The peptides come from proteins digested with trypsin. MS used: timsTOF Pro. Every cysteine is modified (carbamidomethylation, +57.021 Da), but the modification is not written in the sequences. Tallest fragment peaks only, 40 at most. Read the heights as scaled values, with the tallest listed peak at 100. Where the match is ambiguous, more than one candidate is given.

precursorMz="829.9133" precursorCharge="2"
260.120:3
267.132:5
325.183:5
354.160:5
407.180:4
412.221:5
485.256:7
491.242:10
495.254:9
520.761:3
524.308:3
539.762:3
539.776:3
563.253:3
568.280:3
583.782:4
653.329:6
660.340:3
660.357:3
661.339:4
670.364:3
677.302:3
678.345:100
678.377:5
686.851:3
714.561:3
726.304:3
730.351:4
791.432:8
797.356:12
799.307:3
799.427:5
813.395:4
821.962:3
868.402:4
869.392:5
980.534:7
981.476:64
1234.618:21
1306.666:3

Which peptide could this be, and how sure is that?
RDYQSFAIPGVASTF [0.99]

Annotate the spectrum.
267.132 y2; 354.160 y3; 412.221 int(PGVAS); 491.242 b8 2+; 539.776 b9 2+; 563.253 b4; 568.280 b10 2+; 653.329 b12 2+; 660.340 y7-H2O; 678.345 y7; 791.432 y8; 797.356 b6; 868.402 b7; 981.476 b8; 1234.618 b11

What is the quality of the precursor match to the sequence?
By calculation the m/z is 829.9123, which means an error of +1.2 ppm.

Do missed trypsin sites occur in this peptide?
Missed cleavage count: 1; located after R1.